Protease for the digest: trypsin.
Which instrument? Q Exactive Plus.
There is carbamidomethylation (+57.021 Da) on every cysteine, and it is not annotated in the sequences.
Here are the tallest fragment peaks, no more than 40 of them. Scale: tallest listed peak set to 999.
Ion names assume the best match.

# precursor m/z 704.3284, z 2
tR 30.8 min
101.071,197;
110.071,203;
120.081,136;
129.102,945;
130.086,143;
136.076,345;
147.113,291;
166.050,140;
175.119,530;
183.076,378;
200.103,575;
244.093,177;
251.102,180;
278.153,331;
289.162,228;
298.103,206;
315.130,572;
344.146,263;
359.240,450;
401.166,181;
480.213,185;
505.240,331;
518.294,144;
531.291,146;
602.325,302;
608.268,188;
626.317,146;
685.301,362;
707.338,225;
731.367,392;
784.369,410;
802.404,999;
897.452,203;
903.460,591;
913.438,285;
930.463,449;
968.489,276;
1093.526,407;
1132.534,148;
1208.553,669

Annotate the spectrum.
y1+ = 175.119; y3+ = 359.240; y5+ = 602.325; y6+ = 731.367; y7+ = 802.404; y8+ = 930.463; y9+ = 1093.526; y10+ = 1208.553; b2+ = 200.103; b3+ = 315.130; y8-NH3+ = 913.438; b2-NH3+ = 183.076; b3-NH3+ = 298.103; int(QD) = 244.093; imm. Q = 101.071; imm. Y = 136.076

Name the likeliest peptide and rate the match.
* AQDYQAEQDALR [0.99]

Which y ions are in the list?
y1, y3, y5, y6, y7, y8, y9 and y10.

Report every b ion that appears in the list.
b2 and b3.

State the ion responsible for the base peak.
The ion y7+ accounts for m/z 802.404: the last 7 residues (AEQDALR), charge 1+.

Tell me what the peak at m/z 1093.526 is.
Peak m/z 1093.526 -> y9+: the last 9 residues (YQAEQDALR), charge 1+.